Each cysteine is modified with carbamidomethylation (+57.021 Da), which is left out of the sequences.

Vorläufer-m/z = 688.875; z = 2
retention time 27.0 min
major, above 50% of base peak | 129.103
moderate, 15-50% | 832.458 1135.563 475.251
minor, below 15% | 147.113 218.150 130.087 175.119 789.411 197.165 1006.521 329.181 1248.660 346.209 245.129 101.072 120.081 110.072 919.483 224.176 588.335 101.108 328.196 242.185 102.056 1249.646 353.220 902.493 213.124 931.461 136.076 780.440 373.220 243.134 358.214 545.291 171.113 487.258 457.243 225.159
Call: KLESSPFIEQAK (prob. 99%)
Calculated mass: 1375.7347 Da | Explained intensity: 86% | Bond coverage: 10 of 11 | Protein: Heat shock protein 83-1 (LMXM_32_0312, E9B3L2) | Protein positions: 473-484 | Species: Leishmania mexicana | Neutral mass: 1375.735 Da | Residues the ladder does not order: P6-F7
Marked peaks: y1-H2O at 129.103 | y7 at 832.458 | y10 at 1135.563 | y4 at 475.251 | y1 at 147.113 | y2 at 218.150 | y1-NH3 at 130.087 | b7 at 789.411 | y9 at 1006.521 | y3-NH3 at 329.181 | y11 at 1248.660 | y3 at 346.209 | int(PF) at 245.129 | Q immonium at 101.072 | F immonium at 120.081 | y8 at 919.483 | b2-H2O at 224.176 | y5 at 588.335 | a1 at 101.108 | y3-H2O at 328.196 | b2 at 242.185 | E immonium at 102.056 | b3-H2O at 353.220 | b8 at 902.493 | int(LE) at 243.134 | int(PFI) at 358.214 | b5 at 545.291 | int(PFIE) at 487.258 | y4-H2O at 457.243 | b2-NH3 at 225.159

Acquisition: Species sampled: Leishmania mexicana MHOM/GT/2001/U1103. The study defines the protein composition of the Leishmania mexicana promastigote flagellum. Promastigotes were deflagellated by calcium shock and mechanical shearing; isolated flagella and deflagellated cell bodies were each split into detergent-soluble and detergent-insoluble fractions, and the four fractions were compared by label-free spectral index quantitation (SINQ) to find proteins enriched in each. Digest: trypsin. Measured on Q Exactive.